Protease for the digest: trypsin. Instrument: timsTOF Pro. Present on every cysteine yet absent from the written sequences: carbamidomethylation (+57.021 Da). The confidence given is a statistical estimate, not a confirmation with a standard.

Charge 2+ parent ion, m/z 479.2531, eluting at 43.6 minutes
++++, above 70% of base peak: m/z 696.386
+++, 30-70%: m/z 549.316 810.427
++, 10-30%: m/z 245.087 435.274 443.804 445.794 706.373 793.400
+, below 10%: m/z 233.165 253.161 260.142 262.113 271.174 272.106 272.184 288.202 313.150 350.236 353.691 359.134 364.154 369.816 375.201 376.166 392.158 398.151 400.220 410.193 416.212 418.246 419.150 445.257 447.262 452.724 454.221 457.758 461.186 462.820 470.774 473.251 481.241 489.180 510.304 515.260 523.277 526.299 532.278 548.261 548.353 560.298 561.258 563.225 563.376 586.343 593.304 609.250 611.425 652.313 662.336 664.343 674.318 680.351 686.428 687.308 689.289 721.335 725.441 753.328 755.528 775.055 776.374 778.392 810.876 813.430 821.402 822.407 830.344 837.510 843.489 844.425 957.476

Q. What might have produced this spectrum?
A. FNFNFIR, probability 0.99

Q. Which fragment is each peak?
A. 288.20: y2 | 435.27: y3 | 549.32: y4 | 696.39: y5 | 810.43: y6 | 271.17: y2-NH3 | 418.25: y3-NH3 | 793.40: y6-NH3 | 392.16: b3-NH3 | 375.20: internal NFI

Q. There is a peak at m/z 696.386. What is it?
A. m/z 696.386 is identified as y5, representing the last 5 residues (FNFIR), charge 1+.

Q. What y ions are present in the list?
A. y2, y3, y4, y5 and y6.